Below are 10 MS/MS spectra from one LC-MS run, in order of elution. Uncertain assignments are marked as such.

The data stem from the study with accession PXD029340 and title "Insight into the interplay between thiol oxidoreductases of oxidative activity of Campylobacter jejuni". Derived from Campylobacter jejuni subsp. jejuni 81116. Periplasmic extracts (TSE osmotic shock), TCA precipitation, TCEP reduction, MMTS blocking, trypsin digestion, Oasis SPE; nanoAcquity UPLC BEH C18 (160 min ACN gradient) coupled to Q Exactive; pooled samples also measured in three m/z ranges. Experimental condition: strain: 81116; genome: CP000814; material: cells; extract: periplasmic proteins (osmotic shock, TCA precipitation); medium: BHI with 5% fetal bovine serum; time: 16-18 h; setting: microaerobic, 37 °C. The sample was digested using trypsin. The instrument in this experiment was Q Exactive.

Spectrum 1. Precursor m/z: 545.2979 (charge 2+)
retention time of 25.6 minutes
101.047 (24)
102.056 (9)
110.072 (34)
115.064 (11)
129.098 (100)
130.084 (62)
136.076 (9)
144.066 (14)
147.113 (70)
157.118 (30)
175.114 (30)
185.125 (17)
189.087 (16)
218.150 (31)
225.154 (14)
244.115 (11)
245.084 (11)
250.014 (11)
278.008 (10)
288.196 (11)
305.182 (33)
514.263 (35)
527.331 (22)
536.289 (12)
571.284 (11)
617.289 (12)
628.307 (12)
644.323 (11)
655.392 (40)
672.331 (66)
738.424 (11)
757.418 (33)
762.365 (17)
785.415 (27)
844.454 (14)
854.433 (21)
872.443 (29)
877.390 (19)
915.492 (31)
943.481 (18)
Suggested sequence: RIEDGTISAK [secure]
Mods: none
Calculated monoisotopic mass: 1088.5826 Da
Mass error: -1.2 ppm
Taxon: Campylobacter jejuni
Peak labels:
102.056: Imm-E
130.084: y1-NH3
147.113: y1
218.150: y2
305.182: y3
514.263: b4
536.289: precursor-H2O++
571.284: b5
672.331: b6
757.418: a7
785.415: b7
844.454: a8
854.433: b8-H2O
872.443: b8
915.492: a9
943.481: b9

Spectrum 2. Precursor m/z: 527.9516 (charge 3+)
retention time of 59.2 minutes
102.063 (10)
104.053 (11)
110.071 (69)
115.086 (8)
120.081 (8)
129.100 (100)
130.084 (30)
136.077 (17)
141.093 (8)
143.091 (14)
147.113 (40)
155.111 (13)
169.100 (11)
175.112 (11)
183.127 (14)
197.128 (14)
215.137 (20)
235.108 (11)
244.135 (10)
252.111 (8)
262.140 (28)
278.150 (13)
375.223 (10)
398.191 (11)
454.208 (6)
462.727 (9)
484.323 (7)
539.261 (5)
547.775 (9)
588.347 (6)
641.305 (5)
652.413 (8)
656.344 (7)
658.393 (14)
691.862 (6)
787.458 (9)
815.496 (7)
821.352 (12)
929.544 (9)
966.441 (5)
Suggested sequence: KAAAMANHELGLLDK [secure]
Mods: none
Calculated monoisotopic mass: 1580.8345 Da
Mass error: -0.9 ppm
Taxon: Campylobacter jejuni
Peak labels:
104.053: Imm-M
110.071: Imm-H
130.084: y1-NH3
147.113: y1
262.140: y2
375.223: y3
454.208: b9-NH3++
462.727: b9++
539.261: b11-NH3++
547.775: b11++
641.305: b7-NH3
656.344: y12++
691.862: y13++
787.458: y7

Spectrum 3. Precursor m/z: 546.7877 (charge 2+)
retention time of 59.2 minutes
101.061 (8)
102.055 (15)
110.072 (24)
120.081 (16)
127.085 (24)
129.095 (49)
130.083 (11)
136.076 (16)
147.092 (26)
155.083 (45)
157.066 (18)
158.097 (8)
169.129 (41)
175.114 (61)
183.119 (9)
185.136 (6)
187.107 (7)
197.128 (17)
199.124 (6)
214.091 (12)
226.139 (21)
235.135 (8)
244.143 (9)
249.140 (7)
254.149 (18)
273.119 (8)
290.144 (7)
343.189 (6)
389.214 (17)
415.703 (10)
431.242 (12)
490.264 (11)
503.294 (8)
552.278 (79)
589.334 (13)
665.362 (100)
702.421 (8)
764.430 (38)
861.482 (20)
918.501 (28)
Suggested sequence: SSGPVLYVDR [secure]
Mods: none
Calculated monoisotopic mass: 1091.5611 Da
Mass error: -0.3 ppm
Peak labels:
136.076: Imm-Y
254.149: int. GPV
273.119: y2-NH3
290.144: y2
389.214: y3
431.242: y7++
552.278: y4
665.362: y5
764.430: y6
861.482: y7
918.501: y8

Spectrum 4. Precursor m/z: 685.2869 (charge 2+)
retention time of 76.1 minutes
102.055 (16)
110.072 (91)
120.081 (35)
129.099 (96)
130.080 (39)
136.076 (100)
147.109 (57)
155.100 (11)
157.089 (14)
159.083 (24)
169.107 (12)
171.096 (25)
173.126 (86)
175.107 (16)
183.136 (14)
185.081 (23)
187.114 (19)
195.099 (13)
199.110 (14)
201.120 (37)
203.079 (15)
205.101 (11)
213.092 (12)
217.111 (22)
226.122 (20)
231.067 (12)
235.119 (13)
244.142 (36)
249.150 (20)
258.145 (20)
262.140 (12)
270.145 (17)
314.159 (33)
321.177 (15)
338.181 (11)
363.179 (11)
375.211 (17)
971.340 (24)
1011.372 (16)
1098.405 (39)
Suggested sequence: ASLSDEC(+45.99)NEVEK [uncertain]
Peak labels:
102.055: Imm-E
258.145: y2-H2O
1011.372: y8
1098.405: y9

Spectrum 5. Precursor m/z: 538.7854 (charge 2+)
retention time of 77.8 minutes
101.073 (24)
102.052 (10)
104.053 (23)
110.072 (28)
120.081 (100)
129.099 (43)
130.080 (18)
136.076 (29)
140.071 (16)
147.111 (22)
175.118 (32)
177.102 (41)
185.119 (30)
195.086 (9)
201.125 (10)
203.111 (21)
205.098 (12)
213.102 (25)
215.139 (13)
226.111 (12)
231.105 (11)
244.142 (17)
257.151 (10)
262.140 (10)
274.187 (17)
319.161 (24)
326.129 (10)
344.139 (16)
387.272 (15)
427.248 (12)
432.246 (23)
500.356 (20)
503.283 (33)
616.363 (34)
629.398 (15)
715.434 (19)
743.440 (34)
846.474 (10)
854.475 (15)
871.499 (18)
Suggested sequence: ETMVIALGDK [secure]
Mods: none
Calculated monoisotopic mass: 1075.5583 Da
Mass error: -1.9 ppm
Peak labels:
104.053: Imm-M
147.111: y1
262.140: y2
319.161: y3
432.246: y4
503.283: y5
616.363: y6
715.434: y7
846.474: y8

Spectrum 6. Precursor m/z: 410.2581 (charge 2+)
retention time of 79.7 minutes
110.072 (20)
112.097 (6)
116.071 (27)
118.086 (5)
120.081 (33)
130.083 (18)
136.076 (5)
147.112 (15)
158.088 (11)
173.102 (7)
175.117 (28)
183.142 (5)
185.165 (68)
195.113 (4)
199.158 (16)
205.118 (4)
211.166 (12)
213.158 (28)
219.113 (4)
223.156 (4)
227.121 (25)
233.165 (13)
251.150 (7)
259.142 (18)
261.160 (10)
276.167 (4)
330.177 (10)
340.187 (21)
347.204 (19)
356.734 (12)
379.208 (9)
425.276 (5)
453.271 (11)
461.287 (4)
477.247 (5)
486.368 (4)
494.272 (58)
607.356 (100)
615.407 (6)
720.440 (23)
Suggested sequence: VLLFATR [secure]
Mods: none
Calculated monoisotopic mass: 818.5014 Da
Mass error: +0.3 ppm
Peak labels:
120.081: Imm-F
175.117: y1
185.165: a2
213.158: b2
219.113: int. FA
233.165: int. LF-CO
259.142: y2-NH3
261.160: int. LF
276.167: y2
330.177: y3-NH3
347.204: y3
477.247: y4-NH3
494.272: y4
607.356: y5
720.440: y6

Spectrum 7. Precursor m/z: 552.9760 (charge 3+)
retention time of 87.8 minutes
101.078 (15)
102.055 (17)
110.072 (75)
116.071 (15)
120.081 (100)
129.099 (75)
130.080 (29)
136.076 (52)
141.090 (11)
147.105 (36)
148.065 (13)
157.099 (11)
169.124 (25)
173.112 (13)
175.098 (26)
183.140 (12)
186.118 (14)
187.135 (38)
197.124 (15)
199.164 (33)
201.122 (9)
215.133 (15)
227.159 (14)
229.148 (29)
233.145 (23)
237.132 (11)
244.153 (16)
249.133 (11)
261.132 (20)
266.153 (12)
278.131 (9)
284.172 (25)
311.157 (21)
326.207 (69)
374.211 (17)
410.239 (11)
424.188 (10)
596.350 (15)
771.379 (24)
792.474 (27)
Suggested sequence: LLM(+15.99)LYNTPVNVVHK [probable]
Mods: oxidation on M3
Calculated monoisotopic mass: 1655.9069 Da
Mass error: -0.4 ppm
Peak labels:
110.072: Imm-H
136.076: Imm-Y
233.145: y4-NH3++
284.172: y2
374.211: b3
410.239: int. PVNV
424.188: int. M(+15.99)LY
596.350: y5
792.474: y7

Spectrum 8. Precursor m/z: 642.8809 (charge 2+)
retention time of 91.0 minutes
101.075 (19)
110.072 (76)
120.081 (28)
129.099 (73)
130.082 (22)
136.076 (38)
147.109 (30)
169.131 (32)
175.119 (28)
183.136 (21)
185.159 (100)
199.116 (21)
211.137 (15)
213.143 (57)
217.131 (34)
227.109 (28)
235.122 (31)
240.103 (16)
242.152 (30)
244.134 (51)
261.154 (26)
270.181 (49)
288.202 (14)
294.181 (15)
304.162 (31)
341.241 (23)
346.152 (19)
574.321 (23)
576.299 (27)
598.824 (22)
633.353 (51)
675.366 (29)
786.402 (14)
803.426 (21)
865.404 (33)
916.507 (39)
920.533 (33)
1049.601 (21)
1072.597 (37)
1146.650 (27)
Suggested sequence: LVGVLQVSDINK [secure]
Mods: none
Calculated monoisotopic mass: 1283.7449 Da
Mass error: +1.8 ppm
Taxon: Campylobacter jejuni
Peak labels:
261.154: y2
270.181: b3
576.299: y5
675.366: y6
786.402: y7-NH3
803.426: y7
916.507: y8
1072.597: y10

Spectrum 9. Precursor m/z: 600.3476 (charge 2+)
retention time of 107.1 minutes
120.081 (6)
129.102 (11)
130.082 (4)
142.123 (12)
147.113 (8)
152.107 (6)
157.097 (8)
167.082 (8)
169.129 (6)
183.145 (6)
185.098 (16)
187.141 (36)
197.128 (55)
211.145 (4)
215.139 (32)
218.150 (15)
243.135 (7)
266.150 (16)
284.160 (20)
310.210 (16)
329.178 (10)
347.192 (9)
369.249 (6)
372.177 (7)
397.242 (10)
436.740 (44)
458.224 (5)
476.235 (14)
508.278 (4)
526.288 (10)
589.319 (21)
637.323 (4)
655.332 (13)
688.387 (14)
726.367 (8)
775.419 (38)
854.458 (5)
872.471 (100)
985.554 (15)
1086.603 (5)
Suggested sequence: LTLPSVLEEAK [secure]
Mods: none
Calculated monoisotopic mass: 1198.6809 Da
Mass error: -0.2 ppm
Taxon: Campylobacter jejuni
Peak labels:
129.102: y1-H2O
147.113: y1
197.128: b2-H2O
211.145: int. LP
215.139: b2
218.150: y2
243.135: int. LE
266.150: int. PSV-H2O
284.160: int. PSV
310.210: b3-H2O
329.178: y3-H2O
347.192: y3
372.177: int. LEE
397.242: int. LPSV
436.740: y8++
458.224: y4-H2O
476.235: y4
526.288: int. PSVLE
589.319: y5
655.332: int. PSVLEE
688.387: y6
775.419: y7
854.458: y8-H2O
872.471: y8
985.554: y9
1086.603: y10

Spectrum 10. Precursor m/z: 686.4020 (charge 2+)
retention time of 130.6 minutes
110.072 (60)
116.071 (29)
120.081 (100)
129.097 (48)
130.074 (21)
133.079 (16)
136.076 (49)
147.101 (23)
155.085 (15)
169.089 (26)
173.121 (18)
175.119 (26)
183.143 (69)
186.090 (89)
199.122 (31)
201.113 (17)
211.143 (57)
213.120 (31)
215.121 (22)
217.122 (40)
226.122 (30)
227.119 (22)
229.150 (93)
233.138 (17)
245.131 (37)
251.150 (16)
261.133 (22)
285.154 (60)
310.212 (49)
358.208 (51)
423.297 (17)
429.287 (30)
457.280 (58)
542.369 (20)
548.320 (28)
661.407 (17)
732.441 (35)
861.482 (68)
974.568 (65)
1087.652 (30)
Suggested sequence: ANVLIEALPYIR [secure]
Mods: none
Calculated monoisotopic mass: 1370.7922 Da
Mass error: -2.0 ppm
Taxon: Campylobacter jejuni
Peak labels:
136.076: Imm-Y
175.119: y1
186.090: b2
285.154: b3
358.208: y6-NH3++
548.320: y4
661.407: y5
732.441: y6
861.482: y7
974.568: y8
1087.652: y9